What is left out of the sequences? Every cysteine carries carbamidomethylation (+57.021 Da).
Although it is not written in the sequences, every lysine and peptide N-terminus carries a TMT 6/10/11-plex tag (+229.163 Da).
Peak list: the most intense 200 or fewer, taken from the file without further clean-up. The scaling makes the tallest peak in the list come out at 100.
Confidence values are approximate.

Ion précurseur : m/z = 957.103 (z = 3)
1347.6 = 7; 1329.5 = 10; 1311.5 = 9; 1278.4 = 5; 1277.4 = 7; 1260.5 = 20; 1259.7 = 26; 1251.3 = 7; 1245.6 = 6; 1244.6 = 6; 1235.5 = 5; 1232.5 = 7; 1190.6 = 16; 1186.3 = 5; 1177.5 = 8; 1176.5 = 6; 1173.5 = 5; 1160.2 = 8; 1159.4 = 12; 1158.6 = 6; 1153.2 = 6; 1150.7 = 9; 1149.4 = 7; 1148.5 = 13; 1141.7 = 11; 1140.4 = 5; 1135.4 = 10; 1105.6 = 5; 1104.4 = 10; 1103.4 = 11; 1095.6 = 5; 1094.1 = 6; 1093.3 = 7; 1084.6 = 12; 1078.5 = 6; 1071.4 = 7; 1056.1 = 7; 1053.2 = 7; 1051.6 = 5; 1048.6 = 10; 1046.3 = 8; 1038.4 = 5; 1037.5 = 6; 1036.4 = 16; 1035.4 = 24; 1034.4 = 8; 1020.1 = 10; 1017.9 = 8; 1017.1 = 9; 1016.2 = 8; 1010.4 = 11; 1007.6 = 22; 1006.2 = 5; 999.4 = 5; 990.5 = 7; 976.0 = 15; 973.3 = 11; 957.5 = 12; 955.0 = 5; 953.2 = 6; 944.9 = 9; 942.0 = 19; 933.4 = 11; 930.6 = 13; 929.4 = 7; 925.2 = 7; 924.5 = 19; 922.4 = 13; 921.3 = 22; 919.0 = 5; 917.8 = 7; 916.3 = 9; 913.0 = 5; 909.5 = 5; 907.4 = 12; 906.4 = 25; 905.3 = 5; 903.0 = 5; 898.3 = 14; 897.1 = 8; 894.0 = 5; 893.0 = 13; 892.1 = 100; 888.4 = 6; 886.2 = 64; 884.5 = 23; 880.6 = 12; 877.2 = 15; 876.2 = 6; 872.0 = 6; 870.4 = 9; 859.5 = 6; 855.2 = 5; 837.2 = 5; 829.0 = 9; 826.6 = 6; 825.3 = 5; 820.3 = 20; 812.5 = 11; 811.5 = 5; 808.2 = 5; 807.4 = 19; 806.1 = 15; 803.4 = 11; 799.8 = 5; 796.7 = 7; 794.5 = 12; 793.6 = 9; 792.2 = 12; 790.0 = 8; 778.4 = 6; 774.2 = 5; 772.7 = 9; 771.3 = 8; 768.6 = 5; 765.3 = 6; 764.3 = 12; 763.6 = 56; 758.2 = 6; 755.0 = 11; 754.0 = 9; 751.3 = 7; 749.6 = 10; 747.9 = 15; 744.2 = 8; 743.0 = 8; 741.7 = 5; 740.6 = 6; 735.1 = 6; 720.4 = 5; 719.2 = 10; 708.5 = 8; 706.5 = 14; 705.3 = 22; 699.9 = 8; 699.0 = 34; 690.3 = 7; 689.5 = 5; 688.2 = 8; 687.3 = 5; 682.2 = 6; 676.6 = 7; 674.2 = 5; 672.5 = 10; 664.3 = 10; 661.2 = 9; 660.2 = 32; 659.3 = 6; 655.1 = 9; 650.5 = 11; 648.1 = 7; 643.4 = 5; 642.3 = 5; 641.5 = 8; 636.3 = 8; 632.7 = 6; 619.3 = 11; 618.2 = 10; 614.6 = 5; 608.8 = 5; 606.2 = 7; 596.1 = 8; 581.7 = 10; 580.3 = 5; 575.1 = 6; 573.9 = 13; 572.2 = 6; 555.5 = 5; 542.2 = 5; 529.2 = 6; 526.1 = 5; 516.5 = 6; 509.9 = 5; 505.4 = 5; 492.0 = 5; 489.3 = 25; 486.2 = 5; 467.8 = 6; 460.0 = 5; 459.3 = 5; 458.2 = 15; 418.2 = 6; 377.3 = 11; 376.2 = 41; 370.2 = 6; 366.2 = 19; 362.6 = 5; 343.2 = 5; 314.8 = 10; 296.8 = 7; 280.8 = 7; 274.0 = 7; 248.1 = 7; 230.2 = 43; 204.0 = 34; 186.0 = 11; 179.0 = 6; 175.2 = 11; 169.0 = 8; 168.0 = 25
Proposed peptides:
* LDSDFNISS(ph)HS(ph)ELENSSELK, 0.50
* LDSDFNIS(ph)SHS(ph)ELENSSELK, 0.40
* LDSDFNIS(ph)S(ph)HSELENSSELK, 0.10
The peaks do not settle the modification site.
Protein: Protein ITPRID2 (ITPRID2, P28290)
Location: 417-436
Precursor neutral mass: 2868.287 Da
Fragment ions for the leading candidate: 343.2 b1, 376.2 y1, 377.3 y1 M+1, 458.2 b2, 459.3 b2 M+1, 489.3 y2, 660.2 b4, 661.2 b4 M+1, 664.3 b10-H3PO4^2, 705.3 y4, 747.9 b11-H3PO4^2, 792.2 y5, 888.4 y6-H2O, 906.4 y6, 907.4 y6 M+1, 921.3 b6, 922.4 b6 M+1, 924.5 precursor-H3PO4^3, 933.4 b14-H3PO4^2, 990.5 b15-H3PO4^2, 1034.4 b7, 1035.4 y7, 1036.4 y7 M+1, 1103.4 b8-H2O, 1148.5 y8, 1149.4 y8 M+1

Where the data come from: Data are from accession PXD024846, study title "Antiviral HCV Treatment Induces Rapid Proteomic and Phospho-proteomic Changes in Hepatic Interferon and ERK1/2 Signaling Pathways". Taxon: Homo sapiens. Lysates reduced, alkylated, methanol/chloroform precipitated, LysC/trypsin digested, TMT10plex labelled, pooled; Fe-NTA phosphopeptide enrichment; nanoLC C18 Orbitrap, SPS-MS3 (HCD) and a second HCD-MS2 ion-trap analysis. Conditions of this sample: material: liver biopsy; clinical group: chronic hepatitis C virus infection; treatment: before and after direct-acting antiviral therapy mixed in TMT plex. Instrument used: Orbitrap Fusion. The fragment scans are low resolution (about ±0.5 m/z).